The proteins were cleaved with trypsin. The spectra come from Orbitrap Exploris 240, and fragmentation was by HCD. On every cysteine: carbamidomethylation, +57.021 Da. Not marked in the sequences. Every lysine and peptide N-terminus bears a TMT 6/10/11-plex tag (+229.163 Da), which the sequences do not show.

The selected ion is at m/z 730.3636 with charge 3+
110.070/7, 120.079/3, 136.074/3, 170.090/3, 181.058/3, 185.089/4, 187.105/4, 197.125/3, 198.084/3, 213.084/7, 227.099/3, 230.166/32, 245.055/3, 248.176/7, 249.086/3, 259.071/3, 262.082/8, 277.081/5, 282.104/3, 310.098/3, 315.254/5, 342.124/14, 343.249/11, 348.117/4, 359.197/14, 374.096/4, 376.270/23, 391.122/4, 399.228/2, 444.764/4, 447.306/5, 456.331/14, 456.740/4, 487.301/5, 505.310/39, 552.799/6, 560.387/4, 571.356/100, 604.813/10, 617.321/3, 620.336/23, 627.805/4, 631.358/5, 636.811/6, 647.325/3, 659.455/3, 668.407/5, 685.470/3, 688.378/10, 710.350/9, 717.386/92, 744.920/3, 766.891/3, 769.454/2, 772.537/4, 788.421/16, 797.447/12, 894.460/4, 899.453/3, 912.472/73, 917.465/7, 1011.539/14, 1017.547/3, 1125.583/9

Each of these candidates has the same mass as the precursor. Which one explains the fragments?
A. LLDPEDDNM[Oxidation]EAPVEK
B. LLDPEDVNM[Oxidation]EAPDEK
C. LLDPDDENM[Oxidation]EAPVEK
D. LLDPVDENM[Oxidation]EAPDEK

B fits best. b and y ions matched to peaks: 8 for A, 15 for B, 6 for C and 13 for D.

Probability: 99%
Peak annotations:
| m/z | ion |
|---|---|
| 376.270 | y1 |
| 505.310 | y2 |
| 620.336 | y3 |
| 717.386 | y4 |
| 359.197 | y4(2+) |
| 788.421 | y5 |
| 917.465 | y6 |
| 343.249 | b1 |
| 456.331 | b2 |
| 571.356 | b3 |
| 668.407 | b4 |
| 797.447 | b5 |
| 912.472 | b6 |
| 1011.539 | b7 |
| 1125.583 | b8 |
| 487.301 | y2-18 |
| 899.453 | y6-18 |
| 894.460 | b6-18 |
| 315.254 | a1 |
| 769.454 | a5 |
| 185.089 | int DP-28 |
| 213.084 | int DP |
| 227.099 | int PE |
| 249.086 | int M[Oxidation]E-28 |
| 259.071 | int M[Oxidation]E-18 |
| 262.082 | int NM[Oxidation] |
| 277.081 | int M[Oxidation]E |
| 342.124 | int DPE |
| 348.117 | int M[Oxidation]EA |
| 391.122 | int NM[Oxidation]E |
| 230.166 | cleaved tag |